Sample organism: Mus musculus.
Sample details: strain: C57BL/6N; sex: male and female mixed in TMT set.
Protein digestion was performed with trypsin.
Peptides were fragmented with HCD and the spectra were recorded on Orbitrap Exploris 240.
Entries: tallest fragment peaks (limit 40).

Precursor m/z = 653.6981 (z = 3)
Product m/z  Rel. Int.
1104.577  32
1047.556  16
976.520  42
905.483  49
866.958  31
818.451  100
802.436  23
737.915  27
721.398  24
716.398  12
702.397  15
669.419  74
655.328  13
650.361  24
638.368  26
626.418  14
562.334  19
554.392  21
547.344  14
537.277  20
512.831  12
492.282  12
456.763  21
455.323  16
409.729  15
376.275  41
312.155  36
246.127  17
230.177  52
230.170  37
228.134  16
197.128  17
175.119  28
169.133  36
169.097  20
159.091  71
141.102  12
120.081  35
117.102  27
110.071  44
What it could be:
1. K[+229.1629]PVDWGAASPAIQSFR | high
Modified residues: a TMT 6/10/11-plex tag on K1
Error: +7.5 ppm
Intensity explained: 64%
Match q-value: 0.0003
From protein: Gamma-crystallin S (Crygs, O35486)
Residues: 159-174
Observed mass: 1958.072 Da
What each peak is: {"y1 +R": 175.119, "y4 +QSF": 537.277, "y5 +I": 650.361, "y6 +A": 721.398, "y7 +P": 818.451, "y7++": 409.729, "y8 +S": 905.483, "y9 +A": 976.520, "y10 +A": 1047.556, "y11 +G": 1104.577, "b3 +K[+229.1629]PV": 554.392, "b4 +D": 669.419, "b6++ +WG": 456.763, "b7++ +A": 492.282, "internal-PA-CO": 141.102, "internal-PA": 169.097, "internal-PV-CO": 169.133, "internal-PV": 197.128, "internal-PVD": 312.155, "imm F": 120.081, "imm W": 159.091, "tag ion": 230.170}